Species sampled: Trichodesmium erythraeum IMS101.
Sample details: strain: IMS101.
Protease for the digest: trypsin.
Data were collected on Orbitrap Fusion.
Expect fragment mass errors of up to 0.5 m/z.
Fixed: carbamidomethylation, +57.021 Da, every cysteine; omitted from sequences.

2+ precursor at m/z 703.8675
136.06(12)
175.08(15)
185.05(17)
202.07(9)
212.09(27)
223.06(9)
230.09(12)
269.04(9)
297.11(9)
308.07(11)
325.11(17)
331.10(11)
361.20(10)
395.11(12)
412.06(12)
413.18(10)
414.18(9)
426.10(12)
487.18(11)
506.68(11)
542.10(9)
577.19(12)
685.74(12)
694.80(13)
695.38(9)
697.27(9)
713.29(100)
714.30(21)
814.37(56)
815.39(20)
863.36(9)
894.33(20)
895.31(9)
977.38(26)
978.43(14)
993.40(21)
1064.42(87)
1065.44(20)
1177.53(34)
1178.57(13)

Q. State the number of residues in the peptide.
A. Residues: 12.

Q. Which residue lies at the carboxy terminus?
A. Arginine, symbol R.

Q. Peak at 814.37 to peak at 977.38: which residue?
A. That is a gap of 163.01, so it matches tyrosine (Y) (residue mass 163.06).

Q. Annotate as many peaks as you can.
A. 175.08: y1 +R, 487.18: y4 +QAI, 713.29: y6 +PE, 814.37: y7 +T, 977.38: y8 +Y, 1064.42: y9 +S, 1177.53: y10 +I, 230.09: b2 +QT, 212.09: b2-H2O, 325.11: b3-H2O, 412.06: b4-H2O, 202.07: a2, 694.80: precursor-H2O²⁺, 136.06: immonium Y, 714.30: y6 M+1, 815.39: y7 M+1, 978.43: y8 M+1, 1065.44: y9 M+1, 1178.57: y10 M+1

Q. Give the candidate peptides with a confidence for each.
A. QTISYTPEQAIR
Certainty: 99%

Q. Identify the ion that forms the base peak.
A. At m/z 713.29 the ion is y6, which denotes the last 6 residues (PEQAIR), charge 1+.

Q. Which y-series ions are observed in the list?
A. y1, y4, y6, y7, y8, y9 and y10.

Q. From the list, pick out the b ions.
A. b2.